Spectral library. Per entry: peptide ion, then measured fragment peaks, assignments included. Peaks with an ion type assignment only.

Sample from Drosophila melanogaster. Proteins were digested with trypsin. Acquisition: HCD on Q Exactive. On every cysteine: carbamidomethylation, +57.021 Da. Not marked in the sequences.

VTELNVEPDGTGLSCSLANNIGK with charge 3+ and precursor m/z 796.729
102.06 ... 416 "immonium E"
129.10 ... 999 "y1-18"
130.09 ... 416 "y1-17"
143.12 ... 184 "internal GL-28"
147.11 ... 356 "y1"
171.11 ... 200 "internal GL"
173.13 ... 453 "a2"
183.11 ... 532 "b2-18"
186.12 ... 374 "y2-18"
200.14 ... 261 "internal LN-28"
201.12 ... 587 "b2"
204.13 ... 957 "y2"
213.09 ... 421 "internal PD"
214.12 ... 236 "internal NV"
228.14 ... 306 "internal LN"
229.10 ... 295 "internal NN"
229.12 ... 297 "internal VE"
231.10 ... 375 "internal TE"
248.07 ... 178 "internal SC"
270.11 ... 253 "internal PDG"
300.13 ... 249 "internal ANN"
312.16 ... 664 "b3-18"
330.17 ... 397 "b3"
413.21 ... 230 "internal LANN"
414.23 ... 178 "y4-17"
431.26 ... 296 "y4"
523.26 ... 204 "y10-18^2"
528.27 ... 190 "y5-17"
540.27 ... 276 "b5-17"
541.26 ... 225 "internal PDGTGL"
545.30 ... 390 "y5"
557.29 ... 540 "b5"
616.34 ... 622 "y6"
656.36 ... 309 "b6"
816.45 ... 284 "y8"
1063.53 ... 384 "y10"
Probability correct: 99%